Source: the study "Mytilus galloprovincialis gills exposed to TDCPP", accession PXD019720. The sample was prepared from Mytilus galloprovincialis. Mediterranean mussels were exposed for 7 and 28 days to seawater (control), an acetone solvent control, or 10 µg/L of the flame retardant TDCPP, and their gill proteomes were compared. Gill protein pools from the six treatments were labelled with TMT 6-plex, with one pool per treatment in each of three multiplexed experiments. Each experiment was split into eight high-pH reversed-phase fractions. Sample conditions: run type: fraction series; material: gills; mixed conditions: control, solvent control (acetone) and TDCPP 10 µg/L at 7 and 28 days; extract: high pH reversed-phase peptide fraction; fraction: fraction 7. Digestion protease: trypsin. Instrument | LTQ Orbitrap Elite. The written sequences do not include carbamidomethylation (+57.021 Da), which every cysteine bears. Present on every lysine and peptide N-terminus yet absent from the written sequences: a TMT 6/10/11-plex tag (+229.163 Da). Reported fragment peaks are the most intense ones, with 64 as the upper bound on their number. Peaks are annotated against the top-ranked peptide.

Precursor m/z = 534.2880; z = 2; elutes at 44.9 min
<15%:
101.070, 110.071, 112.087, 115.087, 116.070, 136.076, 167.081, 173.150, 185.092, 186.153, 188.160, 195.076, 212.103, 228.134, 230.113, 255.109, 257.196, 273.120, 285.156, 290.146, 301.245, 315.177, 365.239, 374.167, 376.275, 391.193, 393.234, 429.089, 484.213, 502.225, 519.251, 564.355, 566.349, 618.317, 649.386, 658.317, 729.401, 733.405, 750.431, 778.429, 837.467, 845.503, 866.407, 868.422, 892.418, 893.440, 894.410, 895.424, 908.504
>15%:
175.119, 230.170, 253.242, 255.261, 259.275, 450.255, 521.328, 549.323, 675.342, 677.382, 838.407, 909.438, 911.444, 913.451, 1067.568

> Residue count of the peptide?
7 amino acid residues.

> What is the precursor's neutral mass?
Neutral mass = 2 × (m/z − 1.00728) = 1066.561 Da.

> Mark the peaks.
  101.070 imm(Q)
  112.087 imm(R-NH3)
  136.076 imm(Y)
  175.119 y1
  230.170 cleaved tag
  273.120 y2-NH3
  285.156 internal GVQ
  290.146 y2
  365.239 a1
  374.167 y3-NH3
  391.193 y3
  393.234 b1
  450.255 b2
  502.225 y4-NH3
  519.251 y4
  521.328 a3
  549.323 b3
  618.317 y5
  649.386 a4
  658.317 y6-NH3
  675.342 y6
  677.382 b4
  750.431 a5
  778.429 b5
  1067.568 precursor

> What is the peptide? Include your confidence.
YGVQTDR
Assignment confidence: firm

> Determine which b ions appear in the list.
b1, b2, b3, b4 and b5.

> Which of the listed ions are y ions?
y1, y2, y3, y4, y5 and y6.